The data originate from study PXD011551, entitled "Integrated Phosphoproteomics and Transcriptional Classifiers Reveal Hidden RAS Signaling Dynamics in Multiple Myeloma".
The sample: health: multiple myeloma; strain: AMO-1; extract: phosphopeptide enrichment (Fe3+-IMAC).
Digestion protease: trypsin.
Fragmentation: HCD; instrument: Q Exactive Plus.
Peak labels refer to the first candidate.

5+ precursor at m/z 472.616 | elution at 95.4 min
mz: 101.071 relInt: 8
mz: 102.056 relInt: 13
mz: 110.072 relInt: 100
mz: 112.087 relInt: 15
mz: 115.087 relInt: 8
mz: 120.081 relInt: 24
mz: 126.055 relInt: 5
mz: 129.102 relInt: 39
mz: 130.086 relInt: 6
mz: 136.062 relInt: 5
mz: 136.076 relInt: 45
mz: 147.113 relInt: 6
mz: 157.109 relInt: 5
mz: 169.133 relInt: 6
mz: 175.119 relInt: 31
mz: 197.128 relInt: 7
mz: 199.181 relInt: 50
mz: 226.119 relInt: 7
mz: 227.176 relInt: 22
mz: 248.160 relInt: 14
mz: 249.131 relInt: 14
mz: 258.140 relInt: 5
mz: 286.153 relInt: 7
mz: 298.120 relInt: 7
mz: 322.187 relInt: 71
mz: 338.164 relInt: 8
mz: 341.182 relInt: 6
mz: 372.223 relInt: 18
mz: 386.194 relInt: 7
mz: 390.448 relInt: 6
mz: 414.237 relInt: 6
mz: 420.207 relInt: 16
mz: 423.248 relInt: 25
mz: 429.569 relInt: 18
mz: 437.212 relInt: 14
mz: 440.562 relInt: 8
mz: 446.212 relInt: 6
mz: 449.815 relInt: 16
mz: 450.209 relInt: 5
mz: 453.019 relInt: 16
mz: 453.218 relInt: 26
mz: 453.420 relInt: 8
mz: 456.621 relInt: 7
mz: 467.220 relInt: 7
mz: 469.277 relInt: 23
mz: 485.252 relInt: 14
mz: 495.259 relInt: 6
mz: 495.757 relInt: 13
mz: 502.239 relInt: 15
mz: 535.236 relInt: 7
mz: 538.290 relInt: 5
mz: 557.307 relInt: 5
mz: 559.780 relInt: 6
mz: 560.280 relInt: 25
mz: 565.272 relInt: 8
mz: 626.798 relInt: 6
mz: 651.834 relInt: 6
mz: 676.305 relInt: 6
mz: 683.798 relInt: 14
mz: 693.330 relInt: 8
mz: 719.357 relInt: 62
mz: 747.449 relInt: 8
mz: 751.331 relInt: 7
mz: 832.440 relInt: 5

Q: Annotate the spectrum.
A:
* 175.119 = y1 +R
* 322.187 = y2 +F
* 437.212 = y3 +D
* 565.272 = y4 +Q
* 693.330 = y5 +Q
* 157.109 = b2^2 +RR
* 298.120 = b4^2 +S[Phospho]D
* 683.798 = b10^2
* 676.305 = y5-NH3
* 338.164 = y5-H2O^2
* 249.131 = b4-H3PO4^2
* 453.019 = precursor-H3PO4^5
* 101.071 = imm Q
* 102.056 = imm E
* 110.072 = imm H
* 112.087 = imm R-NH3
* 120.081 = imm F
* 136.076 = imm Y
* 453.218 = precursor-H3PO4^5 M+1
* 453.420 = precursor-H3PO4^5 M+2

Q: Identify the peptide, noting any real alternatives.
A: RRS[Phospho]DEFRPQNYHQQDFR, 95%